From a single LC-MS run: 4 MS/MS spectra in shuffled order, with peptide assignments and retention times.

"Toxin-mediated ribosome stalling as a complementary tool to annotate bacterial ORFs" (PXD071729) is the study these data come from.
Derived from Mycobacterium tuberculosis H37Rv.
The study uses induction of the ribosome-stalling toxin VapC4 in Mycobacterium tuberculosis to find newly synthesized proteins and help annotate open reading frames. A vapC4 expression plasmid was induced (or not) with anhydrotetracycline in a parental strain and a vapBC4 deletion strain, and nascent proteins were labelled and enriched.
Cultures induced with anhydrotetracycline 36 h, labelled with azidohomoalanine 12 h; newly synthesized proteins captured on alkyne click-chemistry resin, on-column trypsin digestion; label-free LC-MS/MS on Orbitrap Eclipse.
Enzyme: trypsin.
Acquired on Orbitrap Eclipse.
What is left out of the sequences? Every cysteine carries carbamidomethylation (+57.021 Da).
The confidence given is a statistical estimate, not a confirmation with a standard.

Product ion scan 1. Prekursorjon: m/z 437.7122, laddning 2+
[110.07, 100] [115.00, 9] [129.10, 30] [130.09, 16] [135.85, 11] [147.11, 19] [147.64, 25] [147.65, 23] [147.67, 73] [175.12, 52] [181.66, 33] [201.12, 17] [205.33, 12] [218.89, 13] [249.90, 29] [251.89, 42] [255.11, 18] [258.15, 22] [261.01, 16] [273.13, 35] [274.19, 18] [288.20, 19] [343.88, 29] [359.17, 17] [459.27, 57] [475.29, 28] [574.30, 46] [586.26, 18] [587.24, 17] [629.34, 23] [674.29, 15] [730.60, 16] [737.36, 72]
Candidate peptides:
  HYDAVNR, probability 0.99
Peak labels:
- Imm-H, 110.07
- y1, 175.12
- a2, 273.13
- y4, 459.27
- y5, 574.30
- b5, 586.26
- y6, 737.36
RT: 18.8 min

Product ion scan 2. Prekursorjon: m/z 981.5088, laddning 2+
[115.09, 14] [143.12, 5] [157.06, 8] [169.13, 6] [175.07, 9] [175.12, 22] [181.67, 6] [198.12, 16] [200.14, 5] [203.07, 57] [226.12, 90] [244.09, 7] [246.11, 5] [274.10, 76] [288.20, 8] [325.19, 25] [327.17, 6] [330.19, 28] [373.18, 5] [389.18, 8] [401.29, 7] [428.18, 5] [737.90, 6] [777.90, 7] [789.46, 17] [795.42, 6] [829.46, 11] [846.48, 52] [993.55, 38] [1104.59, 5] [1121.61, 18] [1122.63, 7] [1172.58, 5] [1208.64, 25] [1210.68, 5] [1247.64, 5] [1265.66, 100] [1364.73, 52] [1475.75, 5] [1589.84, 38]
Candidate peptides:
  SDAVPQVGSQFGPYQLLR, probability 0.99
Peak labels:
- a2, 175.07
- y1, 175.12
- internal PQ-CO, 198.12
- b2, 203.07
- internal PQ, 226.12
- a3, 246.11
- b3, 274.10
- y2, 288.20
- internal VPQ, 325.19
- b4, 373.18
- internal PYQ, 389.18
- y3, 401.29
- y13-H2O 2+, 737.90
- y6, 789.46
- y14 2+, 795.42
- y7-NH3, 829.46
- y7, 846.48
- y8, 993.55
- y9-NH3, 1104.59
- y9, 1121.61
- y10, 1208.64
- y11-H2O, 1247.64
- y11, 1265.66
- y12, 1364.73
- y14, 1589.84
RT: 101.4 min

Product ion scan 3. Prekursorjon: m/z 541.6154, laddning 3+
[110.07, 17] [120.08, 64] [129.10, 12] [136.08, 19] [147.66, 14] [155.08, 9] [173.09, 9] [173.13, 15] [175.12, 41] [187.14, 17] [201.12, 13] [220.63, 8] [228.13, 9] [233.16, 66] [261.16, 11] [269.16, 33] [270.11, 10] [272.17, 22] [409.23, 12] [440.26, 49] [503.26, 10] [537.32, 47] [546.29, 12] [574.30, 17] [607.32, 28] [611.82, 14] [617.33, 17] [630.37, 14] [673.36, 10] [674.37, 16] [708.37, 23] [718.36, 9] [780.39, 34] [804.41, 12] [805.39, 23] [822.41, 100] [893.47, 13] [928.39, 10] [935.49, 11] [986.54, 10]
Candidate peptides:
  EASLTDLIYAHHPR, probability 0.99
Peak labels:
- Imm-H, 110.07
- Imm-Y, 136.08
- a2, 173.09
- y1, 175.12
- b3-H2O, 270.11
- y2, 272.17
- y3, 409.23
- y4, 546.29
- y10 2+, 611.82
- y5, 617.33
- y6, 780.39
- y7, 893.47
RT: 102.9 min

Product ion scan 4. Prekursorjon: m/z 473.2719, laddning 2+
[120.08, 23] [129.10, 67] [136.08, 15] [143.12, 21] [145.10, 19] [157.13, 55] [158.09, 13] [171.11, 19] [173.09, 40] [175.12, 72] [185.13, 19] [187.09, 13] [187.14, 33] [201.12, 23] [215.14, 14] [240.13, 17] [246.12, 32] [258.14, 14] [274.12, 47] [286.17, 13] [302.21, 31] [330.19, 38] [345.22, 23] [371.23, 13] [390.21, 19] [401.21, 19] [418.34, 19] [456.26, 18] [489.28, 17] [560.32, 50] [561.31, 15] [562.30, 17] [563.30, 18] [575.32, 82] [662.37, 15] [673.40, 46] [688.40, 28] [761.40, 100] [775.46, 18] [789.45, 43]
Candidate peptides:
  GVTLTALDR, probability 0.99
Peak labels:
- a2, 129.10
- y1-NH3, 158.09
- y1, 175.12
- b3-H2O, 240.13
- b3, 258.14
- internal LTA, 286.17
- b4, 371.23
- y5, 575.32
- y6, 688.40
- y7, 789.45
RT: 64.5 min